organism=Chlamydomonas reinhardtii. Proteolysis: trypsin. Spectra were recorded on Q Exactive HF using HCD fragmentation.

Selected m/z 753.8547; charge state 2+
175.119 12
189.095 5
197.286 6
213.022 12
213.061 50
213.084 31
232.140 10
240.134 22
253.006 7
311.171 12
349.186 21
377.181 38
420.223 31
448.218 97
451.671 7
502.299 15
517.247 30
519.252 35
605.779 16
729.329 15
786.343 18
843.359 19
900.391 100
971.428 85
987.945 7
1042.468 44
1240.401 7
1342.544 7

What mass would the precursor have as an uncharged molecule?
Subtract 1.00728 from the m/z and multiply the result by 2: 1505.695 Da.

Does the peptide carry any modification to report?
No reportable modification.

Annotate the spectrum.
y1 +R 175.119
y2 +G 232.140
y7 517.247
y9 +PD 729.329
y10 +G 786.343
y11 +G 843.359
y12 +G 900.391
y13 +A 971.428
y14 +A 1042.468
y16^2 +PA 605.779
b4-NH3 377.181
b5-NH3 448.218
b6-NH3 519.252
internal APA 240.134
internal APAA 311.171

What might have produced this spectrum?
QPAPAAAGGGPDGGGGGGR (confidence 0.99)

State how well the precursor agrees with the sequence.
Expected m/z 753.8558; deviation -1.5 ppm.

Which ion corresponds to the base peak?
That's y12 at m/z 900.391, in other words the last 12 residues (GGGPDGGGGGGR), charge 1+.

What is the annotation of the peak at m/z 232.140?
Peak at m/z 232.140, assigned y2: the last 2 residues (GR), charge 1+.